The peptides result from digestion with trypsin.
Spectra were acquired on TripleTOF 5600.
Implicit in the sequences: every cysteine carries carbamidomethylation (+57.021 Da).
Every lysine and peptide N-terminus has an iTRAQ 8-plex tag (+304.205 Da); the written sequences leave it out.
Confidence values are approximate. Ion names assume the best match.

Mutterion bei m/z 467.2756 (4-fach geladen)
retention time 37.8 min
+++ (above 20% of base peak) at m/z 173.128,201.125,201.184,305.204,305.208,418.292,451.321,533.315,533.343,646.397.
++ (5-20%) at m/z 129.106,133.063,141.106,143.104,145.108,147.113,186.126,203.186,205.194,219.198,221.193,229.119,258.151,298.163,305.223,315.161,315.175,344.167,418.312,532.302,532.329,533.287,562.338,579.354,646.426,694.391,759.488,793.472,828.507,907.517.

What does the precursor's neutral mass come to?
M = (m/z − 1.00728) × 4 = 1865.073 Da.

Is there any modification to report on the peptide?
No modifications to list.

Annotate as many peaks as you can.
451.321 [y1 +K] | 694.391 [y3 +DQ] | 793.472 [y4 +V] | 907.517 [y5 +N] | 418.292 [b1 +I] | 533.315 [b2 +D] | 646.397 [b3 +I] | 759.488 [b4 +I] | 562.338 [y2-NH3] | 828.507 [b5-H2O] | 315.161 [internal-SIN] | 305.208 [tag ion]

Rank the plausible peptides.
IDIISINVDQK
Est. probability: 99%
Competing matches: none

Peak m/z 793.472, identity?
The peak at m/z 793.472 is y4: the last 4 residues (VDQK), charge 1+.

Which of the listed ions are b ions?
b1, b2, b3 and b4.